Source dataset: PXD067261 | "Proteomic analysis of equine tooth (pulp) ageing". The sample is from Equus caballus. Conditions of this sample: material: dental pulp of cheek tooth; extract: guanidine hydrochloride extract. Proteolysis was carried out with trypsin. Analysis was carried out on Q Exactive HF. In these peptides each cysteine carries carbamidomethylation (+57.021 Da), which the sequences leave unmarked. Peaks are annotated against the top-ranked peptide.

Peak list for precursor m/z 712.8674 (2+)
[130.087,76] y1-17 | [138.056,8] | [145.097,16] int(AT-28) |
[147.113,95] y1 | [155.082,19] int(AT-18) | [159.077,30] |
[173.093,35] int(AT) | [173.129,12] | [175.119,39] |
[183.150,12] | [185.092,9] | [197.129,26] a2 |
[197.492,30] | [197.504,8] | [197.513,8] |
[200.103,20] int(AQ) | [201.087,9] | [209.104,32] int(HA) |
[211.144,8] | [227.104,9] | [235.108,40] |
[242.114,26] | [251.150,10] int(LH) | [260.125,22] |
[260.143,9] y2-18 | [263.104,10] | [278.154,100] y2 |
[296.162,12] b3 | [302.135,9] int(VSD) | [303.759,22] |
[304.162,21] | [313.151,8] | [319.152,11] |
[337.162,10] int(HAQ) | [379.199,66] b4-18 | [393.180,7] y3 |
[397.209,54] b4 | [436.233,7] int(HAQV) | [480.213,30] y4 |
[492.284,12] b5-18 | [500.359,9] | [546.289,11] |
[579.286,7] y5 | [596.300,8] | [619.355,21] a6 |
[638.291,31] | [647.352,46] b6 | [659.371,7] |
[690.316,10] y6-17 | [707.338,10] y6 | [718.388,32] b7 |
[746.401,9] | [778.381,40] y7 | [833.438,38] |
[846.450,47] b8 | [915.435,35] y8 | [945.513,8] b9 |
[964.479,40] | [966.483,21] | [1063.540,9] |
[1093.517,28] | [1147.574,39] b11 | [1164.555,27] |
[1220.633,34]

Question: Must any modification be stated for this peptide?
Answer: Yes, it has cyclisation to pyroglutamate on the N-terminus.

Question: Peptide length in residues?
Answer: It contains 13 residues.

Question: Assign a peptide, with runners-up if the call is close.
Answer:
1. (pyro)-QIATLHAQVSDMK 0.99
Apparently also in the isolation window: TGTAEMSSILEER (2+, m/z 712.34): b2 159.077, y1 175.119, b3 260.125, y2 304.162, y4 546.289, y5 659.371, y6 746.401, y7 833.438, y8 964.479, y9 1093.517, y10 1164.555